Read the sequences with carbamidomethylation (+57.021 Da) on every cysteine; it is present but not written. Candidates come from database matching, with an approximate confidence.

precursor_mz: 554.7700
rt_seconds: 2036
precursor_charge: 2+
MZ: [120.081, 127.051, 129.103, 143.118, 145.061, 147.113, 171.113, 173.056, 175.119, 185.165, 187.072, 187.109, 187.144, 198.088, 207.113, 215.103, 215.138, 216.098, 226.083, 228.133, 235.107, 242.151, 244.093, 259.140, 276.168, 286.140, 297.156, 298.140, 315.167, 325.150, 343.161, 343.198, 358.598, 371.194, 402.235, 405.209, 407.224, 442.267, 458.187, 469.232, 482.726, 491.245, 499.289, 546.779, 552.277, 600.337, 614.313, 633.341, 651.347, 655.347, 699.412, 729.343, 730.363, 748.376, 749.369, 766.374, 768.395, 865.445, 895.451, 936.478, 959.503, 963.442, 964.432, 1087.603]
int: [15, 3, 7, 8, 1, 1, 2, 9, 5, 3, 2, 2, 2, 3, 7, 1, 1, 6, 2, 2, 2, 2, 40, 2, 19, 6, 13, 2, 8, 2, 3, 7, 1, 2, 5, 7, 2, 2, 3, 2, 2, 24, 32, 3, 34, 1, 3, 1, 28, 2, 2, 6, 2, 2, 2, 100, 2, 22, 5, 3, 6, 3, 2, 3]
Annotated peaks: 120.081: F immonium, 143.118: int(AV-CO), 145.061: a2, 171.113: int(AV), 173.056: b2, 175.119: y1, 187.072: int(DA), 187.109: int(VD-CO), 215.103: int(VD), 216.098: a3, 226.083: b3-H2O, 244.093: b3, 259.140: y2-NH3, 276.168: y2, 286.140: int(DAV), 315.167: a4, 325.150: b4-H2O, 343.161: b4, 405.209: y3, 458.187: b5, 552.277: y4, 633.341: y5-H2O, 651.347: y5, 766.374: y6, 865.445: y7, 936.478: y8
Peptide candidates:
* GDAVDVFETR: 99%
Modifications: none
Precursor error: +5.2 ppm
Matched intensity: 66%
Backbone bonds with an ion: 8 of 9
Species: Homo sapiens
Order taken from the database: G1-D2

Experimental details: The material is from Homo sapiens. The experiment used HCD for fragmentation.